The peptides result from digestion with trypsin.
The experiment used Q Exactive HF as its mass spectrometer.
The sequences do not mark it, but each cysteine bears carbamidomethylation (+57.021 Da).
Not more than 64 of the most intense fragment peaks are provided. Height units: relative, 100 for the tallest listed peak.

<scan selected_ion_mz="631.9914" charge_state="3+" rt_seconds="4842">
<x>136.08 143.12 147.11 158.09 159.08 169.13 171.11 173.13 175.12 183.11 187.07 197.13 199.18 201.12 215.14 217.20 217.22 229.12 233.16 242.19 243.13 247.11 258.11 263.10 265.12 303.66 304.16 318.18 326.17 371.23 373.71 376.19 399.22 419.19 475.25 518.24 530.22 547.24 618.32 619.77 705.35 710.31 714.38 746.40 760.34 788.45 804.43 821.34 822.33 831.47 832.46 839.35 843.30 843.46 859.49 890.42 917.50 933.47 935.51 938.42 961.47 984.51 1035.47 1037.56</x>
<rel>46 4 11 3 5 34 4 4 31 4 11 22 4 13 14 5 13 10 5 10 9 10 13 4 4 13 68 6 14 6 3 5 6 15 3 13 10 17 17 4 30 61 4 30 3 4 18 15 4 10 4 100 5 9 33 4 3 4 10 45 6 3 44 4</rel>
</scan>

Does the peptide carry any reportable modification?
Negative.

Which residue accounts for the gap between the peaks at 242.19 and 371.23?
The gap amounts to 129.04; the matching residue is glutamate (E) at residue mass 129.04.

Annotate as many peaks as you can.
- y1 +R, 175.12
- y2 +E, 304.16
- y3 +D, 419.19
- y4 +Q, 547.24
- y5 +Y, 710.31
- y6 +E, 839.35
- y7 +V, 938.42
- y8 +P, 1035.47
- y8²⁺, 518.24
- b2 +IK, 242.19
- b3 +E, 371.23
- b6 +LFD, 746.40
- b6²⁺, 373.71
- b7 +L, 859.49
- y1-NH3, 158.09
- y4-NH3, 530.22
- y4-H2O²⁺, 265.12
- y6-H2O, 821.34
- y6-NH3, 822.33
- int. PV-CO, 169.13
- int. PV, 197.13
- int. DL-CO, 201.12
- int. EL-CO, 215.14
- int. DL, 229.12
- int. EL, 243.13
- int. FD, 263.10
- int. DLP, 326.17
- int. LFD, 376.19
- Imm-Y, 136.08

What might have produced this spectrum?
IKELFDLPVEYQDER (0.99)

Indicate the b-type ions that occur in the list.
b2, b3, b6 and b7.

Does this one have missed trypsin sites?
It contains 1, located after K2.

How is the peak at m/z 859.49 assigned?
The signal at m/z 859.49 is annotated b7: the first 7 residues (IKELFDL), charge 1+.

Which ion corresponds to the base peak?
The signal at m/z 839.35 is annotated y6: the last 6 residues (EYQDER), charge 1+.